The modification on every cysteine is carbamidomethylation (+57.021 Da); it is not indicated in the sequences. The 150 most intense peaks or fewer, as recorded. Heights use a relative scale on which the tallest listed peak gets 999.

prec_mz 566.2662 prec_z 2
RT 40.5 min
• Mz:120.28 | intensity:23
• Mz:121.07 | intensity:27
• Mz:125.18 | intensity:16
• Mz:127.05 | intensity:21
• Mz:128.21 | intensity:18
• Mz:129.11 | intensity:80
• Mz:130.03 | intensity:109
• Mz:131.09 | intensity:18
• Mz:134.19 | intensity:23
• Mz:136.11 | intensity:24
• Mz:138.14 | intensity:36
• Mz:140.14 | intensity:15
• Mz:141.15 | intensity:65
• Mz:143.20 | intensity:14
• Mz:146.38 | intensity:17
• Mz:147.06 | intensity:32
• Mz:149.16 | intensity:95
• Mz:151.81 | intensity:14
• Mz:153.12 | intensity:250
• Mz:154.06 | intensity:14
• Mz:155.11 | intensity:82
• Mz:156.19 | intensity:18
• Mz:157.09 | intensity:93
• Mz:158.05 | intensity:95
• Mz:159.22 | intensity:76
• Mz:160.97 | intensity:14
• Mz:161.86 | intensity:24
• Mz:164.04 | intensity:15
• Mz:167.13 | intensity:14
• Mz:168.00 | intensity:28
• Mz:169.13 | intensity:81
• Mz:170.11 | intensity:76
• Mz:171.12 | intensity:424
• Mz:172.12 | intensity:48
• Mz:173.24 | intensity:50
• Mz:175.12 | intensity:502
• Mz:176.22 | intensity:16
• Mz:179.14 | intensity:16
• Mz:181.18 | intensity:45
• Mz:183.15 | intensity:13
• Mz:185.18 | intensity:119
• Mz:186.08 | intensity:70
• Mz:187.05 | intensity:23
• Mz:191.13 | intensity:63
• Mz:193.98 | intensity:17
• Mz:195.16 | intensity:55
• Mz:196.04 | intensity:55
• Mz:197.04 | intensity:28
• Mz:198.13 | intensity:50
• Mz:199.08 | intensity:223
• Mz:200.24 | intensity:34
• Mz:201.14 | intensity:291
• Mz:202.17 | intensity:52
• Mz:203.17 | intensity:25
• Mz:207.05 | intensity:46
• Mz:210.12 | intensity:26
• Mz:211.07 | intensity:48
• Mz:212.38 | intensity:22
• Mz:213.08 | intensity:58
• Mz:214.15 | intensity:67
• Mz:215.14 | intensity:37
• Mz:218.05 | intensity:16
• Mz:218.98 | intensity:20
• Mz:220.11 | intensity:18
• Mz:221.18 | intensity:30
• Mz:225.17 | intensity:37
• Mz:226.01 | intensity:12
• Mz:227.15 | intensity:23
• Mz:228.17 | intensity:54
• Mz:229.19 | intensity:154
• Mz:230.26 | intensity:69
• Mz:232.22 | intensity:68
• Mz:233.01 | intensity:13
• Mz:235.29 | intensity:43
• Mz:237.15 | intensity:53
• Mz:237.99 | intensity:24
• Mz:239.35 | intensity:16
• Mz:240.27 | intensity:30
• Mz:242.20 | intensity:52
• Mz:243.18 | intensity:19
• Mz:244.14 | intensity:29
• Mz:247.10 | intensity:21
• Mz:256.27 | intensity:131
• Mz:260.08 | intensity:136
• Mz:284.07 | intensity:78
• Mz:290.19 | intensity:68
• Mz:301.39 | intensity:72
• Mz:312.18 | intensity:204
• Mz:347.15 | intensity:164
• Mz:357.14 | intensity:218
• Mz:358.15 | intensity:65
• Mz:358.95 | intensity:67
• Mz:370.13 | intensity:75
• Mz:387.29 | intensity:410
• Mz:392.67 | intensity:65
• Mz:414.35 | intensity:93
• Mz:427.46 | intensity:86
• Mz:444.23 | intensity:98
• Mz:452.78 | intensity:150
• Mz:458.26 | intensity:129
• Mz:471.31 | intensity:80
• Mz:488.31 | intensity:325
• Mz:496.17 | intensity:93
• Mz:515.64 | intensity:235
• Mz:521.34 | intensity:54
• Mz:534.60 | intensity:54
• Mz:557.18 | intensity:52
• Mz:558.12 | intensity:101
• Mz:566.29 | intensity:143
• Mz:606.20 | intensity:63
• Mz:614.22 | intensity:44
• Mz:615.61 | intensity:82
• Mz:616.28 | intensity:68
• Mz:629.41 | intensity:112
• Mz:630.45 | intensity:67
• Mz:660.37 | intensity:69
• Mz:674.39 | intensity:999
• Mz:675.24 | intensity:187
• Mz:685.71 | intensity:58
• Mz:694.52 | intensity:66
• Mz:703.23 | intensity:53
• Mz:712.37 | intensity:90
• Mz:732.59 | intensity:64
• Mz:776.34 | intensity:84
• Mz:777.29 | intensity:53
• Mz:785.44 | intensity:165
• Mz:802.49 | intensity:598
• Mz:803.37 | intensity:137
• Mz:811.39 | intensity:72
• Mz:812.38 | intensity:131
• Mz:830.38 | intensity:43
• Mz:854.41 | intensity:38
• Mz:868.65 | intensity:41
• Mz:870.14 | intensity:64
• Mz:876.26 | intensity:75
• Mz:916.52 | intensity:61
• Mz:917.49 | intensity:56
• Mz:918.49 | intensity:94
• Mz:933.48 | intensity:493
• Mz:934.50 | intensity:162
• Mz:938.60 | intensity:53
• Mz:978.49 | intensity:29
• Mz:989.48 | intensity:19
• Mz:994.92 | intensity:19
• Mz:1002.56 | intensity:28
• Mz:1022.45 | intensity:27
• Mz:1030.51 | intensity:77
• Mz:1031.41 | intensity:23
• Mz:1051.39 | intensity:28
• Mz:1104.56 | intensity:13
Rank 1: TPMQWTPDR
How sure: 0.99
Monoisotopic mass: 1130.5179 Da | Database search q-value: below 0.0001 | Protein match: Trehalose synthase/amylase TreS (treS, A0R6E0) | Protein's organism: Mycolicibacterium smegmatis
Fragment assignments: 175.12 y1, 290.19 y2, 387.29 y3, 488.31 y4, 674.39 y5, 802.49 y6, 933.48 y7, 1030.51 y8, 199.08 b2, 458.26 b4, 157.09 y1-H2O, 158.05 y1-NH3, 471.31 y4-NH3, 785.44 y6-NH3, 181.18 b2-H2O, 312.18 b3-H2O, 171.12 a2, 675.24 y5 isotope, 803.37 y6 isotope, 934.50 y7 isotope, 1031.41 y8 isotope

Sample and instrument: The analysed material came from Mycolicibacterium smegmatis. Sample details: material: whole cells; medium: Middlebrook 7H9; time: mid-exponential phase (OD600 0.8); genotype: wild type. Protease for the digest: trypsin. Acquisition was done on Orbitrap Fusion. Fragment m/z values are accurate only to about 0.5.